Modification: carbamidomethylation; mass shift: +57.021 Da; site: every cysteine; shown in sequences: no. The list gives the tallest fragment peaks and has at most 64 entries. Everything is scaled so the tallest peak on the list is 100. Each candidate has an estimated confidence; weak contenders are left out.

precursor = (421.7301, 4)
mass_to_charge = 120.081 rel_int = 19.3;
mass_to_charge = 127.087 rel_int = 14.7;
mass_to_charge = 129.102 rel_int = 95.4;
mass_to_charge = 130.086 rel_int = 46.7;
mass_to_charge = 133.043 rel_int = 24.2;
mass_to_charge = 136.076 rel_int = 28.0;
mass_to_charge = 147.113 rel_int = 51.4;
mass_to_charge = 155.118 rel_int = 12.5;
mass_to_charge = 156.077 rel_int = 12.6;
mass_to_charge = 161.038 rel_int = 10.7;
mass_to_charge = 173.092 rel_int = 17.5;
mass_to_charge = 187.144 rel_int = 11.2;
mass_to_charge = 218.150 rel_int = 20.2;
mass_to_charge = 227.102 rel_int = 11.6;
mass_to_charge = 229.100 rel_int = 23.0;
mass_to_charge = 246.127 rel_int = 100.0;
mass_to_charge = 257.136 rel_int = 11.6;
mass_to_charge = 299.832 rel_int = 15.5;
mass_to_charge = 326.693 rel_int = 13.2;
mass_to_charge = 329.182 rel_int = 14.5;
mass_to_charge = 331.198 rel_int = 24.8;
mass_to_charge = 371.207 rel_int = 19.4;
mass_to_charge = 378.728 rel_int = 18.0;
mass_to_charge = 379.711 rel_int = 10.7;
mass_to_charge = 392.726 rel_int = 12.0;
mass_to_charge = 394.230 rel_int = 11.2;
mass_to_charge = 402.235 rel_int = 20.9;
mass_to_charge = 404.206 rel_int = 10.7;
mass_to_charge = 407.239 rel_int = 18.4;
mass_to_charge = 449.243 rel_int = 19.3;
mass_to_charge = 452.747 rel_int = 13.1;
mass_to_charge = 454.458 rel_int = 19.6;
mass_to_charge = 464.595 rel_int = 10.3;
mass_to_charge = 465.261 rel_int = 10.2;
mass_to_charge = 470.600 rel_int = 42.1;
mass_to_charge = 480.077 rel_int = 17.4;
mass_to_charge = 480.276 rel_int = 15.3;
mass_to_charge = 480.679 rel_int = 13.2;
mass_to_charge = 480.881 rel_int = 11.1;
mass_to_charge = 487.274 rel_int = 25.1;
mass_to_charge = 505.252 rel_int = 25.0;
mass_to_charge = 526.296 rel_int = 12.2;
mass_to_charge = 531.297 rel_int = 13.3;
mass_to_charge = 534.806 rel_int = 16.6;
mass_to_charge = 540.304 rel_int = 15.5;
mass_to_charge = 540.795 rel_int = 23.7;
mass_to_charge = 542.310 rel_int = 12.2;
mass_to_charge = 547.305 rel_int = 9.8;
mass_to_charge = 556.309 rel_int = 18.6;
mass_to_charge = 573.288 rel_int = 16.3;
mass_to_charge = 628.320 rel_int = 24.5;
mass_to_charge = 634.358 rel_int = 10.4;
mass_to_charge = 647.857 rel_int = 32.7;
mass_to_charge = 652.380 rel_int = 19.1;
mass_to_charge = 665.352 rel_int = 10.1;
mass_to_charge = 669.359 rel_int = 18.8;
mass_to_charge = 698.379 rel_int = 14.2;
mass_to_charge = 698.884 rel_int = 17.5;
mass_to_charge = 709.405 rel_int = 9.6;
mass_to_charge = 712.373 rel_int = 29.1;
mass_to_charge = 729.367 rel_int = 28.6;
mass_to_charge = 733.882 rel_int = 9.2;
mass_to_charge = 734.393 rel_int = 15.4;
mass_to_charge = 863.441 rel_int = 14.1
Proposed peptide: (carb)-GRFTVHRITPEEAK
Certainty: 0.70
Alternatives: none found
Labelled peaks: 147.113 [y1+] | 218.150 [y2+] | 573.288 [y5+] | 540.795 [y9++] | 257.136 [b2+] | 404.206 [b3+] | 505.252 [b4+] | 449.243 [b7++] | 299.832 [b7+++] | 556.309 [b9++] | 371.207 [b9+++] | 669.359 [b11++] | 733.882 [b12++] | 129.102 [y1-H2O+] | 130.086 [y1-NH3+] | 329.182 [y3-H2O+] | 547.305 [b9-H2O++] | 120.081 [immonium F]

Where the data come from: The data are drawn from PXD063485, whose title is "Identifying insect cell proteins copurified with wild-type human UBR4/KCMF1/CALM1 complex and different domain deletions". The sample was obtained from Trichoplusia ni. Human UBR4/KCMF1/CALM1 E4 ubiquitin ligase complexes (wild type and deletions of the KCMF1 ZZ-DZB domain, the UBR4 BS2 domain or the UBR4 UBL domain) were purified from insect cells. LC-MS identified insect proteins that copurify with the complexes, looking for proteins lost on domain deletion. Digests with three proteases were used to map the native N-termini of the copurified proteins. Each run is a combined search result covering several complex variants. Recorded for this sample: strain: High Five cells; material: purified recombinant human UBR4/KCMF1/CALM1 complex with copurified insect proteins; extract: HisTrap affinity and size-exclusion purification. Digestion protease: trypsin. The peptide ions were fragmented by HCD; the mass spectrometer was Orbitrap Exploris 480.